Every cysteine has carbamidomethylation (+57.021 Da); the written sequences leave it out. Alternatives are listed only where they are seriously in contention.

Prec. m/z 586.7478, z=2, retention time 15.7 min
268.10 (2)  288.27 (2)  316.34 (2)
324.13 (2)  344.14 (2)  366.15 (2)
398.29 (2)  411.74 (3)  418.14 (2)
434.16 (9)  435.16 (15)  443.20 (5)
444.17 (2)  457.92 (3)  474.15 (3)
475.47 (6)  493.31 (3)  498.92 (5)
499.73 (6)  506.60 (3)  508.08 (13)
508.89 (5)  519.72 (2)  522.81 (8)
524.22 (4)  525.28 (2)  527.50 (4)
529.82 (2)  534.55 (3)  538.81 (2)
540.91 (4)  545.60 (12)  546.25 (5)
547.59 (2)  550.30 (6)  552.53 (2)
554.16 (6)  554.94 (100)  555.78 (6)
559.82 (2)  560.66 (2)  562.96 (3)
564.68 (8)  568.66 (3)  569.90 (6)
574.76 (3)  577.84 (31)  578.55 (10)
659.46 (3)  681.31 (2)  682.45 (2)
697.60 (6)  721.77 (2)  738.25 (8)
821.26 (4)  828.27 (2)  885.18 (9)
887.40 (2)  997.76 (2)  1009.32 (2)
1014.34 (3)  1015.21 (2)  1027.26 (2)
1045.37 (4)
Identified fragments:
435.16,y3 +CKK
550.30,y4 +D
681.31,y5 +M
885.18,y7 +GM[Oxidation]
1014.34,y8 +E
508.08,y8²⁺
738.25,b7
418.14,y3-NH3
434.16,y7-H2O²⁺
474.15,b5-H2O
1009.32,b9-NH3
577.84,parent-H2O²⁺
578.55,parent-NH3²⁺
1015.21,y8 iso1
Proposed peptide: TGEGM[Oxidation]MDCKK
Certainty: 0.90
Runners-up: TGEGMM[Oxidation]DCKK, probability 0.10
The peaks do not settle the modification site.
Mods: oxidation on M5
Molecular formula: C44H77N13O18S3
Mass error: +11.8 ppm
Precursor neutral mass: 1171.481 Da
Order not shown by the fragments: T1-G2, G4-M5, C8-K10

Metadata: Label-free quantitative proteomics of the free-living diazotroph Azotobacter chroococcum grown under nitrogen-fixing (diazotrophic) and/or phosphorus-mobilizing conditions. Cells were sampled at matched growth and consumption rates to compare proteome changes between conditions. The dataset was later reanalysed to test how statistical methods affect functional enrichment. Recorded for this sample: organism: Azotobacter chroococcum; strain: NCIMB 8003; material: cells. Proteolysis was carried out with trypsin. Instrument: Orbitrap Fusion, CID. Low-resolution MS/MS; allow 0.5 m/z on fragment masses.